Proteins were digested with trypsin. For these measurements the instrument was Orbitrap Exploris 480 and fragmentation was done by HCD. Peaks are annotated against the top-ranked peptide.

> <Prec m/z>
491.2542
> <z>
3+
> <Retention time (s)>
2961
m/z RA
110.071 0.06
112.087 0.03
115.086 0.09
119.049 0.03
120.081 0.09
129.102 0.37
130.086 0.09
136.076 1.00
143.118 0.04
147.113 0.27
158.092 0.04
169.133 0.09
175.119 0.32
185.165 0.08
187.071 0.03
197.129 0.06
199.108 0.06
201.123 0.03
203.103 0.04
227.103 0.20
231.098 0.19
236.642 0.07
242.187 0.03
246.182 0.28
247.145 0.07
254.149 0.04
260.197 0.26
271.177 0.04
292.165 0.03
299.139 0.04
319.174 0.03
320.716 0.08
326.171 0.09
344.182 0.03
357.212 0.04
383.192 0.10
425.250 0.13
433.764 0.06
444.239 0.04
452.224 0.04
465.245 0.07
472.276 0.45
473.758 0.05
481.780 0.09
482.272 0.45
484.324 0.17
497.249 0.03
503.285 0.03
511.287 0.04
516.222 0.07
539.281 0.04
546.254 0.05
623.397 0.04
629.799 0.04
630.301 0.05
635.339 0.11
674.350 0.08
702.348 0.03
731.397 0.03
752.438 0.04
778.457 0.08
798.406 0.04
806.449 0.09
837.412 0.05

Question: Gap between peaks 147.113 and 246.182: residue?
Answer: Between the peaks lies a gap of 99.069, matching valine (V), for which the residue mass is 99.068.

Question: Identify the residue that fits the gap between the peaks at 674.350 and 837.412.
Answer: With a residue mass of 163.063, tyrosine (Y) matches the gap of 163.062.

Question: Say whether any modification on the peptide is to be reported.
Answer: No, there is none to report.

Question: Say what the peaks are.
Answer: 129.102 y1-H2O | 130.086 y1-NH3 | 136.076 imm(Y) | 147.113 y1 | 236.642 y4^2 | 246.182 y2 | 254.149 PVG internal | 292.165 b2 | 326.171 PEV internal | 357.212 y3-H2O | 383.192 PVGE internal | 472.276 y4 | 546.254 PVGEY internal | 635.339 y5 | 674.350 b6 | 798.406 y6 | 837.412 b7

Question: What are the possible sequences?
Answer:
* YKPVGEYYPEVK (confident, 99%)